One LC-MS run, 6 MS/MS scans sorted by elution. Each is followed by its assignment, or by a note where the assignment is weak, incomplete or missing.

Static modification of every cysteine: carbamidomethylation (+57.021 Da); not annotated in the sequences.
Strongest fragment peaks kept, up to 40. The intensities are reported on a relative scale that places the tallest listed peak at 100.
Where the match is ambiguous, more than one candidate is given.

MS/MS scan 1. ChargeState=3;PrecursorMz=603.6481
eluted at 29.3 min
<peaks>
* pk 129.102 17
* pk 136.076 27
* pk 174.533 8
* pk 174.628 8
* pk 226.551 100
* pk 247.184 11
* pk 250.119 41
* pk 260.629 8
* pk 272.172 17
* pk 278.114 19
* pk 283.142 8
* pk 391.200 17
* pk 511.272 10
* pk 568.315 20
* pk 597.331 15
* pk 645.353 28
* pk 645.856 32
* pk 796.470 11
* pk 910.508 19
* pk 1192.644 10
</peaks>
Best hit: NYIEPGPQGGPVEAKPR (almost certain)
Fragment assignments:
<peaks>
* pk 129.102 17 ?
* pk 136.076 27 immonium Y
* pk 174.533 8 ?
* pk 174.628 8 ?
* pk 226.551 100 ?
* pk 247.184 11 ?
* pk 250.119 41 a(2)
* pk 260.629 8 ?
* pk 272.172 17 y(2)
* pk 278.114 19 b(2)
* pk 283.142 8 int. GPQ
* pk 391.200 17 b(3)
* pk 511.272 10 y(10)-NH3(2+)
* pk 568.315 20 y(11)(2+)
* pk 597.331 15 ?
* pk 645.353 28 y(13)(2+)
* pk 645.856 32 y(13)(2+) M+1
* pk 796.470 11 y(7)
* pk 910.508 19 y(9)
* pk 1192.644 10 y(12)
</peaks>

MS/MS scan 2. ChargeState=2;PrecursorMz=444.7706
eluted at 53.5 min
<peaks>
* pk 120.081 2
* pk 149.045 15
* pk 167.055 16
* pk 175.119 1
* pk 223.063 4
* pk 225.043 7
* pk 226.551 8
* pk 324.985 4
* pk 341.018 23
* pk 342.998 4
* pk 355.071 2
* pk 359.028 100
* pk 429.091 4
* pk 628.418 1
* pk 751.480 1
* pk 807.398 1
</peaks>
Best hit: M[Oxidation]LNLIIR (more likely than not) / M[Oxidation]INLIIR (less likely)
Fragment assignments, assuming the first:
<peaks>
* pk 120.081 2 ?
* pk 149.045 15 ?
* pk 167.055 16 ?
* pk 175.119 1 y(1)
* pk 223.063 4 ?
* pk 225.043 7 ?
* pk 226.551 8 ?
* pk 324.985 4 ?
* pk 341.018 23 ?
* pk 342.998 4 ?
* pk 355.071 2 ?
* pk 359.028 100 ?
* pk 429.091 4 ?
* pk 628.418 1 y(5)
* pk 751.480 1 ?
* pk 807.398 1 ?
</peaks>

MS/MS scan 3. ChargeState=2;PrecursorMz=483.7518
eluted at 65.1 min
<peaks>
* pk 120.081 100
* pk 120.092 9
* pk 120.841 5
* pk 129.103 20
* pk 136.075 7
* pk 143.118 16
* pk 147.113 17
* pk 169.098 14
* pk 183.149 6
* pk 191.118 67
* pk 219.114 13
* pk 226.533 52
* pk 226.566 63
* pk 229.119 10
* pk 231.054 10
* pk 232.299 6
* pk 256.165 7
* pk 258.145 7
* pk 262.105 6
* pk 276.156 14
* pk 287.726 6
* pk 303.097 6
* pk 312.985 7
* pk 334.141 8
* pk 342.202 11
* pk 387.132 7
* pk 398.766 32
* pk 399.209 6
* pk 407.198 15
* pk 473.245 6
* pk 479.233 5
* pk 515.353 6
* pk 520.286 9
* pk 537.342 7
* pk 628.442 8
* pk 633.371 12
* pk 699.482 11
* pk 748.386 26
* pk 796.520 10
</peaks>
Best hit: AFDLLMEK (almost certain)
Fragment assignments:
<peaks>
* pk 120.081 100 immonium F
* pk 120.092 9 ?
* pk 120.841 5 ?
* pk 129.103 20 y(1)-H2O
* pk 136.075 7 ?
* pk 143.118 16 ?
* pk 147.113 17 y(1)
* pk 169.098 14 ?
* pk 183.149 6 ?
* pk 191.118 67 a(2)
* pk 219.114 13 b(2)
* pk 226.533 52 ?
* pk 226.566 63 ?
* pk 229.119 10 int. DL
* pk 231.054 10 ?
* pk 232.299 6 ?
* pk 256.165 7 ?
* pk 258.145 7 y(2)-H2O
* pk 262.105 6 ?
* pk 276.156 14 y(2)
* pk 287.726 6 ?
* pk 303.097 6 ?
* pk 312.985 7 ?
* pk 334.141 8 b(3)
* pk 342.202 11 int. DLL
* pk 387.132 7 ?
* pk 398.766 32 ?
* pk 399.209 6 ?
* pk 407.198 15 y(3)
* pk 473.245 6 int. DLLM
* pk 479.233 5 ?
* pk 515.353 6 ?
* pk 520.286 9 y(4)
* pk 537.342 7 ?
* pk 628.442 8 ?
* pk 633.371 12 y(5)
* pk 699.482 11 ?
* pk 748.386 26 y(6)
* pk 796.520 10 ?
</peaks>

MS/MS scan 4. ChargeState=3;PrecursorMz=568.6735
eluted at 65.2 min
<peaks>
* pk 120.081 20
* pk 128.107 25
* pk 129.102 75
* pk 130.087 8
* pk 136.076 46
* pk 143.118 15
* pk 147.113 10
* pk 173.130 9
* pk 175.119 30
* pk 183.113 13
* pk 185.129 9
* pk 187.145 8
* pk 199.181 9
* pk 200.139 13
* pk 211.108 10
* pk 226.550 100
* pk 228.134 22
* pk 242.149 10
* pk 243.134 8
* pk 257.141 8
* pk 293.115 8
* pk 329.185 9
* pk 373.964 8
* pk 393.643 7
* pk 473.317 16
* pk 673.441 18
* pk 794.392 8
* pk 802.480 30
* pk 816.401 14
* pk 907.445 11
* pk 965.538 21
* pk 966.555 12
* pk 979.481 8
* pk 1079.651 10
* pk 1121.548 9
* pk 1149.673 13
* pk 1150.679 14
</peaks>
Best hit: AKELIALYESIGIKR (almost certain)
Fragment assignments:
<peaks>
* pk 120.081 20 ?
* pk 128.107 25 ?
* pk 129.102 75 ?
* pk 130.087 8 ?
* pk 136.076 46 immonium Y
* pk 143.118 15 ?
* pk 147.113 10 ?
* pk 173.130 9 ?
* pk 175.119 30 y(1)
* pk 183.113 13 b(2)-NH3
* pk 185.129 9 ?
* pk 187.145 8 ?
* pk 199.181 9 ?
* pk 200.139 13 b(2)
* pk 211.108 10 ?
* pk 226.550 100 ?
* pk 228.134 22 ?
* pk 242.149 10 ?
* pk 243.134 8 ?
* pk 257.141 8 ?
* pk 293.115 8 ?
* pk 329.185 9 b(3)
* pk 373.964 8 ?
* pk 393.643 7 ?
* pk 473.317 16 y(4)
* pk 673.441 18 y(6)
* pk 794.392 8 ?
* pk 802.480 30 y(7)
* pk 816.401 14 ?
* pk 907.445 11 ?
* pk 965.538 21 y(8)
* pk 966.555 12 ?
* pk 979.481 8 ?
* pk 1079.651 10 ?
* pk 1121.548 9 ?
* pk 1149.673 13 y(10)
* pk 1150.679 14 y(10) M+1
</peaks>

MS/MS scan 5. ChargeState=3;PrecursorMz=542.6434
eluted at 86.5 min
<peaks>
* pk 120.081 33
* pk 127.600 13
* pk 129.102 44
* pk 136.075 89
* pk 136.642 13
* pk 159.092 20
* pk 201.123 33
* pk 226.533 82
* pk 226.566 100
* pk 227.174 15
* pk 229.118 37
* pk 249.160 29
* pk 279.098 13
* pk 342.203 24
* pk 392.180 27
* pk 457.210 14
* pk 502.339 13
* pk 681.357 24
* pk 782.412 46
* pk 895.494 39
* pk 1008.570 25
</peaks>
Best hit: LYDLLILTFSDKGK (highly likely)
Fragment assignments:
<peaks>
* pk 120.081 33 immonium F
* pk 127.600 13 ?
* pk 129.102 44 y(1)-H2O
* pk 136.075 89 immonium Y
* pk 136.642 13 ?
* pk 159.092 20 ?
* pk 201.123 33 int. DL-CO
* pk 226.533 82 ?
* pk 226.566 100 ?
* pk 227.174 15 int. LL
* pk 229.118 37 int. DL
* pk 249.160 29 a(2)
* pk 279.098 13 int. YD
* pk 342.203 24 int. DLL
* pk 392.180 27 b(3)
* pk 457.210 14 ?
* pk 502.339 13 ?
* pk 681.357 24 y(6)
* pk 782.412 46 y(7)
* pk 895.494 39 y(8)
* pk 1008.570 25 y(9)
</peaks>

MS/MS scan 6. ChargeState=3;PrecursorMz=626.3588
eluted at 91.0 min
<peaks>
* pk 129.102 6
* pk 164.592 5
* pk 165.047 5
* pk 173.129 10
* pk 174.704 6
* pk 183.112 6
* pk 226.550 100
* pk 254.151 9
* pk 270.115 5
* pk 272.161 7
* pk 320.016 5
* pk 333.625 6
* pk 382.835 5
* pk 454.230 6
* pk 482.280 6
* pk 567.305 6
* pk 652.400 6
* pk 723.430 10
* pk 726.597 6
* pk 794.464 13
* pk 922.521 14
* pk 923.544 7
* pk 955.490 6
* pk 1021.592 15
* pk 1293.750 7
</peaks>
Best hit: LSAAEIASIVQAAGLHAVR (highly likely)
Fragment assignments:
<peaks>
* pk 129.102 6 ?
* pk 164.592 5 ?
* pk 165.047 5 ?
* pk 173.129 10 a(2)
* pk 174.704 6 ?
* pk 183.112 6 b(2)-H2O
* pk 226.550 100 ?
* pk 254.151 9 b(3)-H2O
* pk 270.115 5 ?
* pk 272.161 7 b(3)
* pk 320.016 5 ?
* pk 333.625 6 ?
* pk 382.835 5 ?
* pk 454.230 6 b(5)-H2O
* pk 482.280 6 y(4)
* pk 567.305 6 ?
* pk 652.400 6 ?
* pk 723.430 10 y(7)
* pk 726.597 6 ?
* pk 794.464 13 y(8)
* pk 922.521 14 y(9)
* pk 923.544 7 ?
* pk 955.490 6 ?
* pk 1021.592 15 y(10)
* pk 1293.750 7 ?
</peaks>

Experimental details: The sample was obtained from Fomitopsis pinicola. Proteolysis: trypsin. MS/MS acquired on Orbitrap Exploris 480.